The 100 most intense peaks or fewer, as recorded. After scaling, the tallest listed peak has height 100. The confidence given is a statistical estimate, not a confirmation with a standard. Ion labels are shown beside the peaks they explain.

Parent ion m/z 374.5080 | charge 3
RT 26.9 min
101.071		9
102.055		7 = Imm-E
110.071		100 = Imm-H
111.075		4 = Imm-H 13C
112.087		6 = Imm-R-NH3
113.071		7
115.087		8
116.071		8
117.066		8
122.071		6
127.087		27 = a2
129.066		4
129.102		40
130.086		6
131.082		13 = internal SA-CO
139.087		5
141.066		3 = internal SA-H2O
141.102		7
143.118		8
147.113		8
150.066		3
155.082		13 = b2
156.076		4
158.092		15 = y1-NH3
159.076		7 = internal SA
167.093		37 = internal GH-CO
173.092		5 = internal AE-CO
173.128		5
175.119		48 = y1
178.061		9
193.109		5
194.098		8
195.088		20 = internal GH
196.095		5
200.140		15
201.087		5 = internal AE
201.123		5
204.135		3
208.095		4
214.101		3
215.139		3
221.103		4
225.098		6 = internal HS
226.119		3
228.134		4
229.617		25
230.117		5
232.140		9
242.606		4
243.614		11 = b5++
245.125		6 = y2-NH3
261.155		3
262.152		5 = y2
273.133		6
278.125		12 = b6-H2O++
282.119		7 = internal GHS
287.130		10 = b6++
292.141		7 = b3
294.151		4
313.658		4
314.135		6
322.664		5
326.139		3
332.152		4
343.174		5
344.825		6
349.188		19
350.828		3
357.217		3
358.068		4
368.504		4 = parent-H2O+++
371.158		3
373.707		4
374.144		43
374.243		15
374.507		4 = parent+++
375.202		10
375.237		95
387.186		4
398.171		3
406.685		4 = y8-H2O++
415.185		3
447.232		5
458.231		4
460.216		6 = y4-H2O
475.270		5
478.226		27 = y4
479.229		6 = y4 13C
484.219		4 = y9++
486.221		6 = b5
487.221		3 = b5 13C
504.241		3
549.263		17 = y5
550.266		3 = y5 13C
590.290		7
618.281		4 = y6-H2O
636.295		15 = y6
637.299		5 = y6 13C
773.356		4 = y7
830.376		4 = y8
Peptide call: [Delta:H(2)C(2)]-AGHGHSAESSR
Confidence: very likely, 90%
Alternatives: none found
Calculated monoisotopic mass: 1120.5010 Da
Matched intensity: 48%
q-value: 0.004
Protein match: Filaggrin (FLG, P20930)
Species: Homo sapiens

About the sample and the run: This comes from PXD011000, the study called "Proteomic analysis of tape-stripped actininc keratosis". Sample: Homo sapiens. Conditions of this sample: material: skin stratum corneum (tape strip); clinical group: actinic keratosis lesion. The peptides result from digestion with trypsin. Recorded with HCD fragmentation (instrument: Q Exactive).